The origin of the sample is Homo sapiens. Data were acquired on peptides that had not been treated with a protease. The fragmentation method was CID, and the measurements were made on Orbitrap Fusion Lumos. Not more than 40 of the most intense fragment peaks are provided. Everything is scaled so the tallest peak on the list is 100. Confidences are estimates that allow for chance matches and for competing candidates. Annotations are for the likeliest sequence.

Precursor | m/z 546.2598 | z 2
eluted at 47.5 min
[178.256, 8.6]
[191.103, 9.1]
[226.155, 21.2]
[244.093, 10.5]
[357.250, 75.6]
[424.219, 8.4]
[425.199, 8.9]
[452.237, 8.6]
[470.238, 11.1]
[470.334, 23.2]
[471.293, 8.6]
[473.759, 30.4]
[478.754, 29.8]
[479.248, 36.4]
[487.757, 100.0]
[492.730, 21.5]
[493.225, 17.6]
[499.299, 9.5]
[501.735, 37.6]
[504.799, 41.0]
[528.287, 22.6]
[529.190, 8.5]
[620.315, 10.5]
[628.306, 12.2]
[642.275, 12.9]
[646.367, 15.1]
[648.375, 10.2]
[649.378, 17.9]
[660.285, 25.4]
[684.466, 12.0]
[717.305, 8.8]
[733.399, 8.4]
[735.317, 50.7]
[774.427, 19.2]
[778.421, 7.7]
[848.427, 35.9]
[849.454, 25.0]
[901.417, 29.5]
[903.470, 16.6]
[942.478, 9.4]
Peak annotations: y2 +TA = 191.10, y5 +RSW = 620.32, y6 +L = 733.40, y7 +D = 848.43, b2 +NE = 244.09, b5 +DLR = 628.31, b7 +SW = 901.42, b8(2+) +T = 501.74, b8-H2O(2+) = 492.73, b8-NH3(2+) = 493.23
Hits:
#1 NEDLRSWTA [near certain]
Formula: C46H70N14O17
Precursor mass error: +0.7 ppm
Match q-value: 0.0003
Precursor neutral mass: 1090.505 Da
Order taken from the database: N1-E2, S6-W7